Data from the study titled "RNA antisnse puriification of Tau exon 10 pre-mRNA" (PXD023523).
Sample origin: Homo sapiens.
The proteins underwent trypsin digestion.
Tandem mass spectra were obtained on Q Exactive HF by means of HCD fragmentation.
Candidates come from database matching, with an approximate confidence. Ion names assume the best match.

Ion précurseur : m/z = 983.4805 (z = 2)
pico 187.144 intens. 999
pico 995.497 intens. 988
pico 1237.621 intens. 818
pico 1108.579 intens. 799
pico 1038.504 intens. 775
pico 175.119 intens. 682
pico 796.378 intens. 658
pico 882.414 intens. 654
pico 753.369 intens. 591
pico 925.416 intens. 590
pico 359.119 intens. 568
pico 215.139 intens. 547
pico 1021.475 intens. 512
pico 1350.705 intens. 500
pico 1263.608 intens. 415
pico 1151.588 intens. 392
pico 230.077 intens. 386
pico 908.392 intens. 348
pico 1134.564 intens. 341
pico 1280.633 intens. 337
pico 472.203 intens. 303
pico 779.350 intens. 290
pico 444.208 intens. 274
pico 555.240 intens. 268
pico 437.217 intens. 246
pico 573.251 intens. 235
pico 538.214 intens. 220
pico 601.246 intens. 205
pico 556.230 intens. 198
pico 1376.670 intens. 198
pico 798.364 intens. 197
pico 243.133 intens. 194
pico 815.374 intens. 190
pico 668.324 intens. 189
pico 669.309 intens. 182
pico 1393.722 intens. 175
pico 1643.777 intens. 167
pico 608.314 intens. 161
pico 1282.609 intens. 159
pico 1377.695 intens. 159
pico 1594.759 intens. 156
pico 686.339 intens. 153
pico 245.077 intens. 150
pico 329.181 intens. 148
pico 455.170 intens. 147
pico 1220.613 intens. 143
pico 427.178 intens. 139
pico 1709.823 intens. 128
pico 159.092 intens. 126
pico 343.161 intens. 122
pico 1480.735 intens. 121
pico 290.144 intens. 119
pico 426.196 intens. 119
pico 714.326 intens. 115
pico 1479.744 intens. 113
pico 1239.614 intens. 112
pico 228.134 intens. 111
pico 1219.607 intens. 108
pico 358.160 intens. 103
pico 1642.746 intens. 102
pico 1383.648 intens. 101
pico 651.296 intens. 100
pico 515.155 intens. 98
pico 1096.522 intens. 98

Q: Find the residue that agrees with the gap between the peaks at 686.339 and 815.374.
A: Measured gap 129.035 versus residue mass 129.043: a match to glutamate (E).

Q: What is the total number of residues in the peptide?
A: 16 residues long.

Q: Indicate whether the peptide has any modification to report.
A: Yes, it carries carbamylation on K13.

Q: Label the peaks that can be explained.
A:
175.119,y1 +R
290.144,y2 +D
437.217,y3 +F
608.314,y4 +K(+43.01)
796.378,y6 +GM
925.416,y7 +E
1038.504,y8 +I
1151.588,y9 +I
1280.633,y10 +E
1393.722,y11 +L
215.139,b2 +TL
329.181,b3 +N
444.208,b4 +D
573.251,b5 +E
686.339,b6 +L
815.374,b7 +E
779.350,y6-NH3
908.392,y7-NH3
1021.475,y8-NH3
1134.564,y9-NH3
1263.608,y10-NH3
753.369,y12-NH3²⁺
426.196,b4-H2O
427.178,b4-NH3
555.240,b5-H2O
556.230,b5-NH3
668.324,b6-H2O
669.309,b6-NH3
187.144,a2
228.134,int. LN
230.077,int. ND
243.133,int. EL
245.077,int. DE
343.161,int. LND
358.160,int. DEL
359.119,int. NDE
472.203,int. LNDE

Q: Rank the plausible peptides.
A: TLNDELEIIEGMK(+43.01)FDR [90%]

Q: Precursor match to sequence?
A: Theoretical m/z = 983.4829, thus error = -2.5 ppm.

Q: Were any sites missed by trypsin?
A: None present.

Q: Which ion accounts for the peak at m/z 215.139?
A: mz=215.139; ion=b2; description=the first 2 residues (TL), charge 1+

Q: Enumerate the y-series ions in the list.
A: y1, y2, y3, y4, y6, y7, y8, y9, y10 and y11.